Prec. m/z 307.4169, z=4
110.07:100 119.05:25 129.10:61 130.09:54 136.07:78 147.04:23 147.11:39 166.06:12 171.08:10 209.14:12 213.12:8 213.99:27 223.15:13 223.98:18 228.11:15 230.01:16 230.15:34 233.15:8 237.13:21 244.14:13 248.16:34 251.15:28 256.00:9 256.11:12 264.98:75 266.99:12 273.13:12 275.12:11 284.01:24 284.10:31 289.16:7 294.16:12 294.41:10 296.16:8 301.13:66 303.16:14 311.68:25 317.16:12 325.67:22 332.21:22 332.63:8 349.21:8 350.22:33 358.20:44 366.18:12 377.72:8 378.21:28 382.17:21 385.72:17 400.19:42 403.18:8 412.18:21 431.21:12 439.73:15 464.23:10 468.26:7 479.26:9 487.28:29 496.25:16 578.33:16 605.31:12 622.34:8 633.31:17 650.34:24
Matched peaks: y1 +K (147.11), y2 +T (248.16), y3 +T (349.21), y4 +N[Deamidated] (464.23), y5^2 +I (289.16), b2 +YH (301.13), b3 +V (400.19), b5 +LH (650.34), b5^2 (325.67), b7^2 +IN[Deamidated] (439.73), y1-H2O (129.10), y1-NH3 (130.09), y2-H2O (230.15), b7-NH3^2 (431.21), a2 (273.13), a5 (622.34), prec-NH3^4 (303.16), HVL internal (350.22), HIN[Deamidated] internal (366.18), LHIN[Deamidated] internal (479.26), HVLH internal (487.28), immonium H (110.07), immonium Y (136.07)
Candidate: YHVLHIN[Deamidated]TTK
ID confidence: 99%
Mods: deamidation on N7 | Calculated mass: 1225.6455 Da | Intensity explained: 50% | Backbone bonds with an ion: 7 of 9 | Protein match: Heparan sulfate 2-O-sulfotransferase 1 (HS2ST1, Q7LGA3) | Position in protein: 102-111 | Neutral mass: 1225.638 Da | Order not fixed by the main ion series: Y1-H2, L4-H5

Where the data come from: The analysed material came from Homo sapiens. Enzyme used for proteolysis: trypsin. Note that fragmentation was by HCD.